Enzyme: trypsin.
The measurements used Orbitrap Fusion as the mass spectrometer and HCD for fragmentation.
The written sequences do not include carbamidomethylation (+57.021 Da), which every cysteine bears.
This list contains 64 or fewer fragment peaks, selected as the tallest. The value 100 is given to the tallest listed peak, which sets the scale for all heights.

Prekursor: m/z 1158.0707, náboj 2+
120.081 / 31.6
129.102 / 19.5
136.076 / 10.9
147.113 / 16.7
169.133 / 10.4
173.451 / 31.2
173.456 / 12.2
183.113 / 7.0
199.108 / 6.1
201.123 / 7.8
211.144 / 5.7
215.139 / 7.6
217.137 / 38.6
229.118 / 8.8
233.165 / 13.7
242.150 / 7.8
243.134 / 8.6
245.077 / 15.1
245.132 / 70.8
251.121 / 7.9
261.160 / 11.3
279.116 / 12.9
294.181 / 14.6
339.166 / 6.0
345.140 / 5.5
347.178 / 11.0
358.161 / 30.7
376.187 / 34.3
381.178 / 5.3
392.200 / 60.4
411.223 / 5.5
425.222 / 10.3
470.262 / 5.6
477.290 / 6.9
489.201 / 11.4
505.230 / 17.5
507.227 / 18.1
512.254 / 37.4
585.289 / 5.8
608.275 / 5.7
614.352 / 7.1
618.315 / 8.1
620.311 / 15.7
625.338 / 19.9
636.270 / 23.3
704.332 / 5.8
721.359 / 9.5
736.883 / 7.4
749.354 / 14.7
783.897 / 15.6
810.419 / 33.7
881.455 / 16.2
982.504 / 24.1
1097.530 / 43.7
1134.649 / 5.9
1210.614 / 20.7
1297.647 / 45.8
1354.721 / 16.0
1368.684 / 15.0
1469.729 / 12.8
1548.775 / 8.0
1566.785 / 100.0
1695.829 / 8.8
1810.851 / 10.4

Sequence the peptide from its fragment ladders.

Precursor (2+) at m/z 1158.0707: neutral mass 2314.127 Da.

Start at 19.018 (water plus a proton) and follow the y series from the C-terminus:
y1 147.113: +128.095 = K
y2 294.181: +147.068 = F
y3 425.222: +131.041 = M
y4 512.254: +87.032 = S
y5 625.338: +113.084 = L/I
y7 810.419: +185.081 = a gap, perhaps A + N, or G + Q
y8 881.455: +71.036 = A
y9 982.504: +101.049 = T
y10 1097.530: +115.026 = D
y11 1210.614: +113.084 = L/I
y12 1297.647: +87.033 = S
y13 1368.684: +71.037 = A
y14 1469.729: +101.045 = T
y15 1566.785: +97.056 = P
y16 1695.829: +129.044 = E
y17 1810.851: +115.022 = D
The gap from the last y ion to the whole peptide (MH+) is 504.28, which corresponds to a gap (residues unknown)

Starting from a proton (1.007), the b series reads from the N-terminus:
b2 245.132: +244.125 = a gap, perhaps F + P, or L/I + M
b3 392.200: +147.068 = F
b5 620.311: +228.111 = a gap, perhaps D + L/I, or E + V, or M + P
b6 749.354: +129.043 = E

b 392.200 plus y 1810.851 differs from the neutral mass plus two protons by 113.09 = L/I

Putting the steps together: <244.125>FLDEPTASLDTA<185.081>LSMFK. This is not a full sequence. Read L as L or I.

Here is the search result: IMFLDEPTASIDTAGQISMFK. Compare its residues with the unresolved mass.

IM weighs 244.125, for the gap of 244.125.
GQ weighs 185.080, for the gap of 185.081.
Calculated mass 2314.123 Da; observed 2314.127 Da.

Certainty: very high
Annotation:
| m/z | ion |
|---|---|
| 120.081 | immonium F |
| 129.102 | y1-H2O+ |
| 147.113 | y1+ |
| 183.113 | internal SI-H2O |
| 199.108 | internal PT |
| 201.123 | internal SI |
| 217.137 | a2+ |
| 229.118 | internal LD |
| 233.165 | internal FL-CO |
| 242.150 | internal QI |
| 245.077 | internal DE |
| 245.132 | b2+ |
| 251.121 | internal MF-CO |
| 261.160 | internal FL |
| 279.116 | internal MF |
| 294.181 | y2+ |
| 345.140 | internal DTAG |
| 358.161 | internal LDE |
| 376.187 | internal FLD |
| 392.200 | b3+ |
| 425.222 | y3+ |
| 470.262 | internal PTASI |
| 505.230 | internal FLDE |
| 507.227 | internal MFLD |
| 512.254 | y4+ |
| 585.289 | internal PTASID |
| 620.311 | b5+ |
| 625.338 | y5+ |
| 721.359 | a6+ |
| 749.354 | b6+ |
| 783.897 | y15++ |
| 810.419 | y7+ |
| 881.455 | y8+ |
| 982.504 | y9+ |
| 1097.530 | y10+ |
| 1210.614 | y11+ |
| 1297.647 | y12+ |
| 1368.684 | y13+ |
| 1469.729 | y14+ |
| 1548.775 | y15-H2O+ |
| 1566.785 | y15+ |
| 1695.829 | y16+ |
| 1810.851 | y17+ |